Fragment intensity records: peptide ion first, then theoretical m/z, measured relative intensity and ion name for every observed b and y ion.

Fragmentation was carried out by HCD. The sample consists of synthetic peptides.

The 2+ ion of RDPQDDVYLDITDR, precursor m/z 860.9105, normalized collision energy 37
175.12 [81] (y1),
272.14 [100] (b2),
290.15 [6] (y2),
391.19 [5] (y3),
497.25 [3] (b4),
504.28 [81] (y4),
612.27 [38] (b5),
619.30 [8] (y5),
727.30 [49] (b6),
732.39 [6] (y6),
826.37 [13] (b7),
895.45 [9] (y7),
989.43 [12] (b8),
994.52 [30] (y8),
1102.52 [4] (b9),
1109.55 [28] (y9),
1217.54 [51] (b10),
1224.57 [10] (y10),
1330.63 [4] (b11),
1431.68 [3] (b12),
1449.69 [38] (y12),
1546.70 [8] (b13),
1564.71 [9] (y13)

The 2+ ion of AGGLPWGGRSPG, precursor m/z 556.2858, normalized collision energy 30
129.07 [1] (b2),
173.09 [4] (y2),
186.09 [16] (b3),
299.17 [9] (b4),
358.68 [2] (y7^2),
396.22 [2] (b5),
407.20 [100] (y8^2),
463.75 [2] (y9^2),
473.25 [3] (y5),
530.27 [24] (y6),
716.35 [15] (y7),
813.40 [84] (y8),
939.48 [1] (b10)

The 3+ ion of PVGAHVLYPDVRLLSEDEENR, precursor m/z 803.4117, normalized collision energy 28
175.12 [3] (y1),
197.13 [3] (b2),
254.15 [4] (b3),
289.16 [6] (y2),
325.19 [4] (b4),
418.20 [2] (y3),
462.25 [11] (b5),
547.25 [7] (y4),
561.31 [12] (b6),
630.81 [1] (y10^2),
662.27 [1] (y5),
674.40 [7] (b7),
680.35 [100] (y11^2),
786.39 [7] (y13^2),
837.46 [7] (b8),
867.92 [11] (y14^2),
878.35 [2] (y7),
924.46 [30] (y15^2),
931.49 [2] (b17^2),
973.99 [21] (y16^2),
991.43 [1] (y8),
1042.52 [14] (y17^2),
1049.54 [17] (b10),
1060.54 [1] (b19^2),
1078.04 [2] (y18^2),
1104.52 [1] (y9),
1106.55 [8] (y19^2),
1156.09 [2] (y20^2)

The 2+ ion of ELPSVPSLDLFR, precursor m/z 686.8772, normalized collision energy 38
175.12 [13] (y1),
243.13 [5] (b2),
322.19 [4] (y2),
424.24 [6] (y7^2),
435.27 [24] (y3),
526.29 [4] (b5),
550.30 [5] (y4),
663.38 [4] (y5),
750.41 [9] (y6),
847.47 [100] (y7),
946.54 [7] (y8),
1033.57 [13] (y9),
1130.62 [17] (y10)

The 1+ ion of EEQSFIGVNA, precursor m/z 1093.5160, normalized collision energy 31
204.10 [73] (y2),
259.09 [69] (b2),
303.17 [31] (y3),
387.15 [80] (b3),
473.27 [44] (y5),
474.18 [100] (b4),
621.25 [56] (b5),
791.36 [27] (b7)

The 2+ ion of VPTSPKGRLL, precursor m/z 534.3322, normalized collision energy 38
132.10 [4] (y1),
197.13 [17] (b2),
293.71 [2] (y5^2),
298.18 [5] (b3),
342.23 [26] (y6^2),
385.21 [3] (b4),
385.75 [33] (y7^2),
412.24 [2] (b8^2),
436.27 [11] (y8^2),
458.31 [18] (y4),
468.78 [2] (b9^2),
484.80 [79] (y9^2),
586.40 [15] (y5),
683.46 [100] (y6),
770.49 [61] (y7),
871.54 [82] (y8),
968.59 [27] (y9)

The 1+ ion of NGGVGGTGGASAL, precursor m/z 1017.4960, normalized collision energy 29
172.07 [17] (b2),
203.14 [5] (y2),
229.09 [68] (b3),
290.17 [11] (y3),
328.16 [44] (b4),
361.21 [6] (y4),
385.18 [13] (b5),
418.23 [7] (y5),
442.20 [13] (b6),
475.25 [30] (y6),
543.25 [25] (b7),
576.30 [37] (y7),
600.27 [14] (b8),
633.32 [40] (y8),
657.30 [16] (b9),
690.34 [100] (y9),
728.33 [42] (b10),
789.41 [19] (y10),
815.36 [35] (b11),
846.43 [24] (y11),
886.40 [27] (b12),
903.45 [20] (y12)

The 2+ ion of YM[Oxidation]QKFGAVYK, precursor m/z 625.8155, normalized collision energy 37
147.11 [84] (y1),
310.18 [100] (y2),
311.11 [35] (b2),
406.74 [3] (y7^2),
409.24 [14] (y3),
421.70 [1] (b7^2),
439.16 [10] (b3),
480.28 [8] (y4),
537.30 [29] (y5),
544.28 [14] (y9^2),
684.37 [61] (y6),
771.35 [1] (b6),
812.47 [35] (y7),
842.39 [15] (b7),
940.53 [17] (y8),
1087.56 [1] (y9)

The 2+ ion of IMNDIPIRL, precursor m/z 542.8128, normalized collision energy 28
132.10 [1] (y1),
245.13 [21] (b2),
249.67 [1] (y4^2),
288.20 [4] (y2),
359.17 [4] (b3),
401.29 [2] (y3),
474.20 [18] (b4),
486.27 [5] (y8^2),
498.34 [77] (y4),
587.29 [3] (b5),
611.42 [24] (y5),
726.45 [17] (y6),
840.49 [100] (y7),
971.53 [26] (y8)

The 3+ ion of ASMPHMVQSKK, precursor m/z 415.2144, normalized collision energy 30
147.11 [16] (y1),
159.08 [14] (b2),
275.21 [4] (y2),
362.24 [6] (y3),
429.24 [58] (y7^2),
477.76 [100] (y8^2),
490.30 [6] (y4),
543.28 [11] (y9^2),
586.80 [33] (y10^2),
589.37 [14] (y5),
720.41 [33] (y6),
857.47 [15] (y7),
954.52 [17] (y8)

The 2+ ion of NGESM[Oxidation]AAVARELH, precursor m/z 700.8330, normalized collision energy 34
156.08 [100] (y1),
172.07 [32] (b2),
269.16 [15] (y2),
301.11 [31] (b3),
388.15 [6] (b4),
398.20 [3] (y3),
433.75 [4] (y8^2),
507.26 [5] (y9^2),
535.18 [2] (b5),
550.78 [16] (y10^2),
554.30 [12] (y4),
566.76 [1] (b11^2),
615.30 [2] (y11^2),
625.34 [37] (y5),
643.81 [6] (y12^2),
677.26 [2] (b7),
724.41 [39] (y6),
795.45 [49] (y7),
866.48 [48] (y8),
1013.52 [9] (y9),
1100.55 [16] (y10),
1132.51 [8] (b11),
1229.59 [1] (y11),
1245.59 [13] (b12)

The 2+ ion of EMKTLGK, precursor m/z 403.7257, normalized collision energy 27
147.11 [70] (y1),
204.13 [84] (y2),
273.68 [13] (y5^2),
317.22 [40] (y3),
339.20 [42] (y6^2),
418.27 [100] (y4),
546.36 [77] (y5),
660.34 [14] (b6)

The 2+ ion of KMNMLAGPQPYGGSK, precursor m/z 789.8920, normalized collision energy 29
147.11 [20] (y1),
234.14 [9] (y2),
291.17 [12] (y3),
348.19 [20] (y4),
374.19 [8] (b3),
505.23 [8] (b4),
608.30 [81] (y6),
618.31 [35] (b5),
689.35 [42] (b6),
746.37 [20] (b7),
833.42 [41] (y8),
890.44 [100] (y9),
961.47 [96] (y10),
971.48 [44] (b9),
1074.56 [44] (y11),
1205.60 [11] (y12),
1319.64 [28] (y13),
1450.68 [8] (y14)

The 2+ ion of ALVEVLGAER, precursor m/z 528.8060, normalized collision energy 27
175.12 [4] (y1),
185.13 [60] (b2),
284.20 [24] (b3),
304.16 [4] (y2),
375.20 [7] (y3),
413.24 [25] (b4),
432.22 [76] (y4),
436.75 [18] (y8^2),
512.31 [17] (b5),
545.30 [67] (y5),
625.39 [6] (b6),
644.37 [65] (y6),
773.42 [100] (y7),
872.48 [77] (y8)